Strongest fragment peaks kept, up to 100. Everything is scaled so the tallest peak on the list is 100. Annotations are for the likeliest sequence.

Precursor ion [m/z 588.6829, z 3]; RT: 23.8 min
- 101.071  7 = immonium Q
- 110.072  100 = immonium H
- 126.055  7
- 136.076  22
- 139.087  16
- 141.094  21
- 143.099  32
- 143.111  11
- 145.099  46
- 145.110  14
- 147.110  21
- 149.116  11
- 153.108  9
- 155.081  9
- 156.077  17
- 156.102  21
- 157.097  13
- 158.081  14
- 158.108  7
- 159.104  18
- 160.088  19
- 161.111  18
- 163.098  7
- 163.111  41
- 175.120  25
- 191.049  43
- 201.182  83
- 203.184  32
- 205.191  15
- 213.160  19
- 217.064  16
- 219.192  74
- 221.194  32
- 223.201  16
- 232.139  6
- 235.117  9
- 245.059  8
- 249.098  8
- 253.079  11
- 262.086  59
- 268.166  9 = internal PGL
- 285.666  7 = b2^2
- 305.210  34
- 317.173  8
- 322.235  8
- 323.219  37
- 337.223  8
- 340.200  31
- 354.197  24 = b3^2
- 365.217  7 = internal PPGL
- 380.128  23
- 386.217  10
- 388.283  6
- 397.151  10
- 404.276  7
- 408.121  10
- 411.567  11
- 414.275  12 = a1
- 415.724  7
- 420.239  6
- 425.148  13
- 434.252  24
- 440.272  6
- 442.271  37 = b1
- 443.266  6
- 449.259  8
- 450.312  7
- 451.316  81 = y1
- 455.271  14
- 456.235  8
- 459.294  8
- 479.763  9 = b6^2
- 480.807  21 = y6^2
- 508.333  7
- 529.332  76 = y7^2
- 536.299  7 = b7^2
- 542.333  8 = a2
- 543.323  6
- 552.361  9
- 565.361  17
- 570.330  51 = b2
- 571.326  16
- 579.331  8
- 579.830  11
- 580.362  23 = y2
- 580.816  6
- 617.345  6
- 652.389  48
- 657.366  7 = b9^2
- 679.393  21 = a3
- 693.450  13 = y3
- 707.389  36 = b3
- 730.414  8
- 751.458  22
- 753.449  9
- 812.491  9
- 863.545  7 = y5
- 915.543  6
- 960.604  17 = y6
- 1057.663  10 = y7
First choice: (+304.21)-HQHPPGLLEK(+304.21), 99%
PTMs: an iTRAQ 8-plex tag on the N-terminus and an iTRAQ 8-plex tag on K10
Molecular formula: C66[13C]14H130N22[15N]2O20
Theoretical neutral mass: 1763.0304 Da
Intensity explained: 30%
Bond coverage: 9 of 9
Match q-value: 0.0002
Stretches of unproven order: none

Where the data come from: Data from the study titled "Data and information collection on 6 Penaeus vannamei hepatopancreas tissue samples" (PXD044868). The material is from Penaeus vannamei. Experimental condition: material: hepatopancreas; treatment: white spot syndrome virus infection; time: 12 h post infection. The enzyme used for digestion was trypsin. For these measurements the instrument was Q Exactive HF.